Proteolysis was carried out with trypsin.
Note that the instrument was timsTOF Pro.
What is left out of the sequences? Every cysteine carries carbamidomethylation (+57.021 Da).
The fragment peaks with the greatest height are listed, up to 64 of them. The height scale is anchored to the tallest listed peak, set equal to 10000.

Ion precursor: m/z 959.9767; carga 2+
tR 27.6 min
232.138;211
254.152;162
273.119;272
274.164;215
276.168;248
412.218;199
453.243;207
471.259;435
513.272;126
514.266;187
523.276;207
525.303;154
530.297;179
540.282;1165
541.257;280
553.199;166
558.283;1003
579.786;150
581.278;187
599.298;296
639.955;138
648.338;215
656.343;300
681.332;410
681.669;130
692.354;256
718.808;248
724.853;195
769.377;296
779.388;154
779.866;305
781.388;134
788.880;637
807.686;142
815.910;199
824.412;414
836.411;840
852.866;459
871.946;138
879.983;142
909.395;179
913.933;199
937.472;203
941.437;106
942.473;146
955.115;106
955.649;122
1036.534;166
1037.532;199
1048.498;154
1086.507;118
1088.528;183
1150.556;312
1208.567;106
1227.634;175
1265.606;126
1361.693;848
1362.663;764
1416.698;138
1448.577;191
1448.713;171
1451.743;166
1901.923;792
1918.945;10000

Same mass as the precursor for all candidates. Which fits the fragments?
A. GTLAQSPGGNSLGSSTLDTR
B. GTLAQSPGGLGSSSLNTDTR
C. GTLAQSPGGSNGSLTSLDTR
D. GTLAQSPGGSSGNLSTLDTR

Choose A, GTLAQSPGGNSLGSSTLDTR.

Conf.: near certain
Interpreted peaks:
m/z 254.152: b3-H2O
m/z 276.168: y2
m/z 453.243: b5-H2O
m/z 471.259: b5
m/z 530.297: a6
m/z 540.282: b6-H2O
m/z 541.257: b6-NH3
m/z 558.283: b6
m/z 681.332: y14++
m/z 692.354: y6
m/z 724.853: y15++
m/z 769.377: b9
m/z 779.388: y7
m/z 779.866: y16-H2O++
m/z 788.880: y16++
m/z 824.412: y17++
m/z 836.411: y8
m/z 871.946: y18-H2O++
m/z 1036.534: y10
m/z 1037.532: y10 isotope
m/z 1150.556: y11
m/z 1361.693: y14
m/z 1448.713: y15
m/z 1918.945: p